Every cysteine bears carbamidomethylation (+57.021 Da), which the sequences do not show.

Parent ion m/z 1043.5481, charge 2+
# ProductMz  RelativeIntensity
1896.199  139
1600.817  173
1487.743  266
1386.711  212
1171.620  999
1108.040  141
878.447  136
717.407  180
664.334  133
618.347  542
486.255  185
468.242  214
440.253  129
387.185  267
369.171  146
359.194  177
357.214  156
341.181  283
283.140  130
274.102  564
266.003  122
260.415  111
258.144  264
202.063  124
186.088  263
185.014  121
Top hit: ESGLVITSQPEIDVTQIEK [high, 90%]
Molecular formula: C90H152N22O34
Error: -1.2 ppm
Intensity explained: 70%
Cleavages seen: 8 of 18
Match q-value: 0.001
Precursor neutral mass: 2085.082 Da
Residues the ladder does not order: E1-G3, S8-Q9, P10-D13, T15-K19
What each peak is: y2-H2O 258.144; b3 274.102; int(SGLV) 357.214; a4 359.194; b4-H2O 369.171; b4 387.185; b5-H2O 468.242; b5 486.255; y5 618.347; y6 717.407; y10 1171.620; y12 1386.711; y13 1487.743; y14 1600.817

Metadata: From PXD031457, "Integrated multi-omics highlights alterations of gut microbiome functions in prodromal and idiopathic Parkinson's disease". Experimental condition: organism: human gut metagenome; material: feces. Protein digestion was performed with trypsin. Analysis was carried out on Q Exactive HF.